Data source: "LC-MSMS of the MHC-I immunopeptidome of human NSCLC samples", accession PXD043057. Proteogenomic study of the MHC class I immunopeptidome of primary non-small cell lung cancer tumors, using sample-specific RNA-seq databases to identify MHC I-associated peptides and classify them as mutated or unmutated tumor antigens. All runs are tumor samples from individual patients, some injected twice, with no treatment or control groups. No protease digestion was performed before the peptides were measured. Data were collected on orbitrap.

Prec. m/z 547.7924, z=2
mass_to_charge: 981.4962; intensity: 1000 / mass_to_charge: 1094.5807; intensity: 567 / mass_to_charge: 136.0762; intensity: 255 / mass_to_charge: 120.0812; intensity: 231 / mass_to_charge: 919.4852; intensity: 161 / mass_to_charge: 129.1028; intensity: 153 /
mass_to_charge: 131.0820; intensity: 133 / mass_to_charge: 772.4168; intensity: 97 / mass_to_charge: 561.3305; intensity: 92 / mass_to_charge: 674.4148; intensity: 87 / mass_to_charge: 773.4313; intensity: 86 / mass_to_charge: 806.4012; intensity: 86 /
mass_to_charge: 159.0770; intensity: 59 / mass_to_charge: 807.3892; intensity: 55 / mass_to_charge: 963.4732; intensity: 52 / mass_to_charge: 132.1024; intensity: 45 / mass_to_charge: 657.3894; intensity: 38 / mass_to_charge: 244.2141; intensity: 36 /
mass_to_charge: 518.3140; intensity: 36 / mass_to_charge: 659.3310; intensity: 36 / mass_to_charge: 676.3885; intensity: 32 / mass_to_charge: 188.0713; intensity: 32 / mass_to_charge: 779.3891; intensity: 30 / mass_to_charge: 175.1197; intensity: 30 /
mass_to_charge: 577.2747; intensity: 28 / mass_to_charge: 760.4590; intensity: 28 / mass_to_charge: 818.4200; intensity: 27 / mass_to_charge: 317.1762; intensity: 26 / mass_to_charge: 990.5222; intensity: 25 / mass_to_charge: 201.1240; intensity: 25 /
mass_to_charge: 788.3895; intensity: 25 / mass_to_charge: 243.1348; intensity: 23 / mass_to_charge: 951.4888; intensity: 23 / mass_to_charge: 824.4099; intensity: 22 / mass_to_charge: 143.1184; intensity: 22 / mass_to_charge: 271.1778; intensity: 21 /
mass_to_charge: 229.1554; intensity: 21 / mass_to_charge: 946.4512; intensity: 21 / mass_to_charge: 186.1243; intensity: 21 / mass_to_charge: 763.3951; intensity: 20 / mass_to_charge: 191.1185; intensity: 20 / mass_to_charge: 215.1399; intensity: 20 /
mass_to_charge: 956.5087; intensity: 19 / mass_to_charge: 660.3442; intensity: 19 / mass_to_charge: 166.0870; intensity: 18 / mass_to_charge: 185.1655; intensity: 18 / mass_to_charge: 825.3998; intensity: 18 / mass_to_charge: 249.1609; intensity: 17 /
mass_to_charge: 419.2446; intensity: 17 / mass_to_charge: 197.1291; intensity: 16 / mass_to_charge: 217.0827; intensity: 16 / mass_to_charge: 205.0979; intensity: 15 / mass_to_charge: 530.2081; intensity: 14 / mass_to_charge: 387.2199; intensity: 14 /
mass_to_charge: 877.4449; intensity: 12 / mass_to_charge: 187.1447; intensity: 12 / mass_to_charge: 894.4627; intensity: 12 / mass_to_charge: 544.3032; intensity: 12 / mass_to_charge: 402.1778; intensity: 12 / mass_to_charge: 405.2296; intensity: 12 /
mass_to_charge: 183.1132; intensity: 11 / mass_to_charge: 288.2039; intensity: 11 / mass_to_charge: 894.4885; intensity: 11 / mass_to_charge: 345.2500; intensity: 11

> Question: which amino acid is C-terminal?
Leucine or isoleucine [L/I].

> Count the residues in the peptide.
It contains 9 residues.

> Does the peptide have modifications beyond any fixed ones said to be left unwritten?
No modification to report.

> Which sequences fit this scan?
SAFDRVMRL
P(correct): 0.99

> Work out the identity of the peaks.
F immonium = 120.08; a2 = 131.08; y1 = 132.10; b2 = 159.08; y2-NH3 = 271.18; y2 = 288.20; int RVM = 387.22; y3 = 419.24; y4 = 518.31; b5 = 577.27; y5-NH3 = 657.39; y5 = 674.41; y6-NH3 = 772.42; a7 = 779.39; b7 = 807.39; y7-NH3 = 919.49; b8-NH3 = 946.45; y8-NH3 = 990.52; p = 1094.58

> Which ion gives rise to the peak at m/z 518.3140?
m/z 518.3140 is due to y4, that is, the last 4 residues (VMRL), charge 1+.